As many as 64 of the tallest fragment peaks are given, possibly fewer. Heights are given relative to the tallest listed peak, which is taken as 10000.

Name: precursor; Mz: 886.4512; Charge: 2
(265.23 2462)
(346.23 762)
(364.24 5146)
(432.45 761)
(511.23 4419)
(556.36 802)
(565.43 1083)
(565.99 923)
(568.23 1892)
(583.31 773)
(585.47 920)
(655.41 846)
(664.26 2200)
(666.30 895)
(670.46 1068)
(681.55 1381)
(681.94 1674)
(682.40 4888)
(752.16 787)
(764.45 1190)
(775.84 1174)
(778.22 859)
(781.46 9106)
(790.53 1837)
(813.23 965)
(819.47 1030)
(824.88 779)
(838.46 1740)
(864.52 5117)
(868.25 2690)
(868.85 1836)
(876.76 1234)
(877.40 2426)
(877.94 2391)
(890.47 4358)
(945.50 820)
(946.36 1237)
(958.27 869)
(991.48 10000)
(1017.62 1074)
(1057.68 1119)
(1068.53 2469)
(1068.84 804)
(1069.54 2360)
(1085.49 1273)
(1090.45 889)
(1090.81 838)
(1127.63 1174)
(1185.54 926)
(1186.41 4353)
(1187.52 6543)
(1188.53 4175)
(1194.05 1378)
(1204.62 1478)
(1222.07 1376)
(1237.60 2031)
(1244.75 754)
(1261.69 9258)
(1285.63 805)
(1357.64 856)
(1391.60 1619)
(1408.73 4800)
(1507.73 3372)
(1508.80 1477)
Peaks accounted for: 265.23 -> b2 | 346.23 -> b3-H2O | 364.24 -> b3 | 432.45 -> y4 | 511.23 -> b4 | 568.23 -> b5 | 664.26 -> y6 or b6-H2O | 682.40 -> b6 | 764.45 -> b7-NH3 | 781.46 -> b7 | 864.52 -> b8-H2O | 877.40 -> precursor-H2O²⁺ | 890.47 -> y8 | 991.48 -> y9 | 1090.45 -> y10 or b10-H2O | 1204.62 -> y11 | 1244.75 -> y12-NH3 | 1261.69 -> y12 | 1391.60 -> y13-NH3 | 1408.73 -> y13 | 1507.73 -> y14
Possible identities:
* [+27.9949]-HVVFGNVTPETMSVVK	highly likely, 85%
Modified residues: formylation on the N-terminus | Elemental formula: C79H126N20O24S | Precursor error: -5.4 ppm | Intensity explained: 54% | Bonds covered: 8 of 15 | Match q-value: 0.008 | Source protein: Peptidyl-prolyl cis-trans isomerase (AB1Y20_022362, A0AB34JIL1) | Position in protein: 133-148 | Organism: Prymnesium parvum | Precursor neutral mass: 1770.888 Da

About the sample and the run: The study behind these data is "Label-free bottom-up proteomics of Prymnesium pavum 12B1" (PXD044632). The sample analysed here came from Prymnesium parvum. Experimental condition: strain: 12B1; material: lyophilized cell pellet; extract: tryptic peptides (urea/SDS lysate). Protease for the digest: trypsin. Instrument: Orbitrap Fusion, CID. Fragment masses are of low resolution, good to about 0.5 m/z.